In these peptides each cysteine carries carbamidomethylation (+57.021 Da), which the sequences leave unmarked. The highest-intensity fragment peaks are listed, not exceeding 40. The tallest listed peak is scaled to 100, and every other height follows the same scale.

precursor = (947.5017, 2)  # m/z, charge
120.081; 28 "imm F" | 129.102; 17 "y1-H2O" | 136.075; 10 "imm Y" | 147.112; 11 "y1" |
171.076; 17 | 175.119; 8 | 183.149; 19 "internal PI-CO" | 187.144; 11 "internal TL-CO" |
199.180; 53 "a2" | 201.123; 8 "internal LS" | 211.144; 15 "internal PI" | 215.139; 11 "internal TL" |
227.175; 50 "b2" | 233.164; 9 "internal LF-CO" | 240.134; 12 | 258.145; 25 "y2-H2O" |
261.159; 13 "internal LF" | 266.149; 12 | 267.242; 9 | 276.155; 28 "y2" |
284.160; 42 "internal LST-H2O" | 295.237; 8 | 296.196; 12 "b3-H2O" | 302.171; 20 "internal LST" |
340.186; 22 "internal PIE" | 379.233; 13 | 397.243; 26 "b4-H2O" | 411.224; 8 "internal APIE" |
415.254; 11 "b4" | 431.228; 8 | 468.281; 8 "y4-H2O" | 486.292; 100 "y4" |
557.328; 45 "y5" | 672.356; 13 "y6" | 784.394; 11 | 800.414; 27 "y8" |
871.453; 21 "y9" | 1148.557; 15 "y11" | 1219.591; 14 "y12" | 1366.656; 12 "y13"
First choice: LLSTLFANYAGADAPIEK (confidence 99%)
Mods: none
Mass error: +0.2 ppm
Matched intensity: 88%
Source protein: Myosin-7 (MYH7, P12883)
Order taken from the database: S3-T4, N8-Y9, G11-A12, P15-I16

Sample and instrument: The sample under study is from Homo sapiens. Recorded for this sample: material: normal palmar fascia explant tissue; clinical group: normal (carpal tunnel surgery control). The sample was digested using trypsin. Data were collected on Q Exactive.